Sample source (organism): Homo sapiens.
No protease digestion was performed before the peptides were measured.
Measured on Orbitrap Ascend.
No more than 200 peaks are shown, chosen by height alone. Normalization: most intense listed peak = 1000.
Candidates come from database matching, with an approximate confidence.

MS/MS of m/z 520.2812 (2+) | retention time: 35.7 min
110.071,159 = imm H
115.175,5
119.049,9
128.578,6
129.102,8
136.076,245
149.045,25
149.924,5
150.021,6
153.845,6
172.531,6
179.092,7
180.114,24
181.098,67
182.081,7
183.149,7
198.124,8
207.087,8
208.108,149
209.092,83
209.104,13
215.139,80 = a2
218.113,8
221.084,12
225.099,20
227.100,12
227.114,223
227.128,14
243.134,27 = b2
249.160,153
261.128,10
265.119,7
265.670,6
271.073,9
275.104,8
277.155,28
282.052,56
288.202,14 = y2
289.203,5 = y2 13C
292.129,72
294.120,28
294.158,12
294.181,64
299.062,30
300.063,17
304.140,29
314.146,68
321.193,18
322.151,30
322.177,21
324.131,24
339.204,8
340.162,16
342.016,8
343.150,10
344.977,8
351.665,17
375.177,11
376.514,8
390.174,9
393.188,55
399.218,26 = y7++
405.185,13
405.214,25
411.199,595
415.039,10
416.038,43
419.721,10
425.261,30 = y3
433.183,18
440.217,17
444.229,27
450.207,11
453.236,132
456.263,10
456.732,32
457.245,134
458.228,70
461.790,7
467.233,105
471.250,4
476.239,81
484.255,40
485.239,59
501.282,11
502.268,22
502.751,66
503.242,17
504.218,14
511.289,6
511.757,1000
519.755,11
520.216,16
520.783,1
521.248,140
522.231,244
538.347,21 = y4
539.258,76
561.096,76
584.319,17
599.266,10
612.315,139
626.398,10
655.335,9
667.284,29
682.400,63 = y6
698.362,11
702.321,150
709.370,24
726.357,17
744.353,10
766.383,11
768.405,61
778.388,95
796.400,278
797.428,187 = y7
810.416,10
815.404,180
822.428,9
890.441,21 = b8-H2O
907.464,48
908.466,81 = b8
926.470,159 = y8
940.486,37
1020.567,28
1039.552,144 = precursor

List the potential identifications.
IEDGSIHRI (very strong)
Likely also present: QPLYQPSHA [z=2] - 227.114 [y2] | 314.146 [y3] | 339.204 [b3] | 411.199 [y4] | 502.268 [b4] | 539.258 [y5] | 702.321 [y6] | 815.404 [y7]